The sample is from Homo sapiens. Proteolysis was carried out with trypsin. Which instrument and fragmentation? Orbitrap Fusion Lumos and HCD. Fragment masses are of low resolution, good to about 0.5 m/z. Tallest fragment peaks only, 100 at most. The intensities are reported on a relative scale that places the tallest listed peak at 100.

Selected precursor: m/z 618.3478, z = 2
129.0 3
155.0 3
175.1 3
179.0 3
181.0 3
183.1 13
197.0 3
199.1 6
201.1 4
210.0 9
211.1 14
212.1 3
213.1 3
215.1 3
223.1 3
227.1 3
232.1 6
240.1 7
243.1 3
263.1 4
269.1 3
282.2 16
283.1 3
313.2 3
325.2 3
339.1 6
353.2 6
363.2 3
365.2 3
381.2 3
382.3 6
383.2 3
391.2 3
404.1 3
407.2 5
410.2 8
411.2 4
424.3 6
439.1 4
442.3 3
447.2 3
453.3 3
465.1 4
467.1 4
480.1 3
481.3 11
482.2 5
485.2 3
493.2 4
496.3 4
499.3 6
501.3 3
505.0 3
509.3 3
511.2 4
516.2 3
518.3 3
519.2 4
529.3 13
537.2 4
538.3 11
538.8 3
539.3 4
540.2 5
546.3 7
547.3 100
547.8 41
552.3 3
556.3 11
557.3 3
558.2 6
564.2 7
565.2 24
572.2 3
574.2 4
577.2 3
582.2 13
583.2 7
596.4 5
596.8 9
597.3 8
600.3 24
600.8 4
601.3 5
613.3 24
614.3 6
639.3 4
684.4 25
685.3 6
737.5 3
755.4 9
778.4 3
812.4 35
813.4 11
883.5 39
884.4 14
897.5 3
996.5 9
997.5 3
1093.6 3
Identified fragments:
175.1	y1 +R
232.1	y2 +G
499.3	y5 +PGI
556.3	y6 +G
613.3	y7 +G
684.4	y8 +A
755.4	y9 +A
812.4	y10 +G
883.5	y11 +A
996.5	y12 +L
1093.6	y13 +P
547.3	y13++
240.1	b2 +(+43.01)-VP
353.2	b3 +L
424.3	b4 +A
481.3	b5 +G
552.3	b6 +A
538.3	y6-H2O
596.4	y7-NH3
325.2	a3
453.3	a5
557.3	y6 iso1
614.3	y7 iso1
685.3	y8 iso1
813.4	y10 iso1
884.4	y11 iso1
997.5	y12 iso1
Proposed sequence: (+43.01)-VPLAGAAGGPGIGR, 0.90
PTMs: carbamylation on the N-terminus
Elemental formula: C53H90N18O16
Mass error: +2.3 ppm
Intensity explained: 47%
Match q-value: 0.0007
Organism: Homo sapiens
Precursor neutral mass: 1234.681 Da
Order not shown by the fragments: P10-I12